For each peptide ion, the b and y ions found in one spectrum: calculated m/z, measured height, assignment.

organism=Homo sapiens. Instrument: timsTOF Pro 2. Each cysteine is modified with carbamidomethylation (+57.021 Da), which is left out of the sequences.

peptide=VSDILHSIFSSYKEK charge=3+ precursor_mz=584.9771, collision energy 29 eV
1349.674 / 22% b12
1225.621 / 19% y10
1088.562 / 8% y9
1012.546 / 12% b9
1001.530 / 11% y8
888.446 / 8% y7
865.478 / 20% b8
827.428 / 37% y14^2+
803.909 / 32% b14^2+
783.912 / 100% y13^2+
752.394 / 17% b7
741.378 / 33% y6
726.398 / 30% y12^2+
675.340 / 34% b12^2+
669.856 / 47% y11^2+
665.362 / 12% b6
654.346 / 20% y5
613.314 / 18% y10^2+
567.314 / 9% y4
550.293 / 2% b10^2+
544.785 / 37% y9^2+
528.303 / 18% b5
501.269 / 23% y8^2+
444.727 / 33% y7^2+
415.219 / 15% b4
404.250 / 12% y3
302.135 / 31% b3

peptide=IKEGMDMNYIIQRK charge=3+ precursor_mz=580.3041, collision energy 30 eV
1082.464 / 50% b9
1065.587 / 46% y8
934.547 / 47% y7
919.401 / 99% b8
820.504 / 32% y6
813.411 / 65% y13^2+
805.358 / 78% b7
796.900 / 45% b13^2+
749.363 / 100% y12^2+
684.842 / 66% y11^2+
674.318 / 54% b6
657.441 / 81% y5
656.331 / 70% y10^2+
544.357 / 62% y4
533.297 / 36% y8^2+
467.777 / 97% y7^2+
431.272 / 52% y3
428.250 / 40% b4
371.229 / 38% b3
303.214 / 46% y2

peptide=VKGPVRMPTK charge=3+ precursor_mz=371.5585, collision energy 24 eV
885.497 / 83% y8
828.476 / 10% y7
768.455 / 6% b7
731.423 / 21% y6
632.355 / 18% y5
507.300 / 41% y9^2+
476.254 / 16% y4
443.252 / 100% y8^2+
433.257 / 1% b8^2+
414.742 / 46% y7^2+
345.213 / 19% y3
319.211 / 21% b6^2+
285.192 / 9% b3
248.160 / 12% y2

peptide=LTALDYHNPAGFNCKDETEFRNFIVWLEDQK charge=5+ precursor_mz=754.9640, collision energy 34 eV
1626.782 / 6% b27^2+
1422.177 / 40% y23^2+
1414.675 / 42% b13
1309.621 / 77% y20^2+
1099.050 / 59% y17^2+
1035.002 / 58% y16^2+
977.489 / 57% y15^2+
928.452 / 40% b8
917.473 / 79% y7
818.404 / 40% y6
814.409 / 70% b7
797.922 / 28% y12^2+
724.388 / 40% y11^2+
632.325 / 86% y5
577.285 / 84% b11^2+
519.241 / 37% y4
514.287 / 73% b5
464.730 / 86% b8^2+
459.240 / 100% y7^2+
409.706 / 90% y6^2+
390.198 / 35% y3
275.171 / 99% y2
215.139 / 71% b2

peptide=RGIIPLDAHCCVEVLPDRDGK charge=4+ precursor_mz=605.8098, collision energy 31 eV
1447.667 / 24% y12
1287.636 / 20% y11
1051.535 / 7% b18^2+
1028.537 / 25% y9
973.558 / 22% b9
899.495 / 13% y8
867.445 / 30% b15^2+
836.499 / 16% b8
810.903 / 65% b14^2+
800.426 / 16% y7
765.462 / 32% b7
761.369 / 80% b13^2+
696.847 / 52% b12^2+
687.342 / 100% y6
647.313 / 19% b11^2+
590.289 / 27% y5
567.298 / 34% b10^2+
487.283 / 31% b9^2+
475.262 / 32% y4
440.298 / 20% b4
400.717 / 45% y7^2+
383.235 / 35% b7^2+
344.175 / 39% y6^2+
327.214 / 38% b3

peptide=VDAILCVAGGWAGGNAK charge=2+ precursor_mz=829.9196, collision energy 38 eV
1441.689 / 4% b15
1260.615 / 49% y13
1213.603 / 33% b12
1147.531 / 31% y12
1142.566 / 16% b11
987.501 / 45% y11
956.487 / 28% b10
899.466 / 30% b9
888.432 / 74% y10
842.444 / 83% b8
817.395 / 100% y9
771.407 / 41% b7
760.374 / 41% y8
703.352 / 32% y7
672.339 / 28% b6
517.273 / 47% y6
512.308 / 41% b5
446.236 / 33% y5
399.224 / 34% b4
286.140 / 33% b3

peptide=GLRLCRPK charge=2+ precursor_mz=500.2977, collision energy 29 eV
853.482 / 41% b7
829.482 / 68% y6
756.430 / 64% b6
673.381 / 82% y5
600.329 / 82% b5
560.297 / 100% y4
327.214 / 88% b3

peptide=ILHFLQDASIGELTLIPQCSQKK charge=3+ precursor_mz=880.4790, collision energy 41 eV
1538.821 / 5% b14
1324.690 / 30% b12
1202.656 / 40% y10
1195.647 / 28% b11
1138.601 / 74% y20^2+
1101.609 / 65% y9
1065.067 / 52% y19^2+
1025.542 / 24% b9
1008.525 / 60% y18^2+
988.524 / 49% y8
944.496 / 31% y17^2+
931.525 / 25% b17^2+
882.998 / 46% b16^2+
875.440 / 44% y7
778.388 / 41% y6
769.914 / 44% b14^2+
752.445 / 53% b6
719.390 / 71% b13^2+
662.848 / 94% b12^2+
650.329 / 62% y5
624.387 / 43% b5
598.327 / 62% b11^2+
551.308 / 57% y9^2+
513.274 / 62% b9^2+
511.303 / 44% b4
494.766 / 100% y8^2+
490.298 / 27% y4
438.224 / 71% y7^2+
364.234 / 63% b3

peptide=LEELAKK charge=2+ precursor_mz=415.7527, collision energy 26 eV
717.414 / 88% y6
684.393 / 52% b6
588.372 / 100% y5
485.261 / 39% b4
459.329 / 52% y4
372.177 / 48% b3
346.245 / 25% y3
243.134 / 7% b2

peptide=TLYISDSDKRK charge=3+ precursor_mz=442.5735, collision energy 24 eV
948.511 / 12% y8
835.427 / 47% y7
748.395 / 15% y6
633.368 / 10% y5
612.833 / 31% y10^2+
556.291 / 100% y9^2+
546.336 / 22% y4
474.759 / 49% y8^2+
431.309 / 14% y3
418.217 / 31% y7^2+
317.188 / 30% y5^2+

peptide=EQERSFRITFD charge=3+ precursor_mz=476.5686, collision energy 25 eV
885.446 / 40% y7
649.828 / 50% y10^2+
647.831 / 54% b10^2+
585.799 / 100% y9^2+
574.296 / 80% b9^2+
521.277 / 63% y8^2+
281.113 / 88% y2
258.108 / 73% b2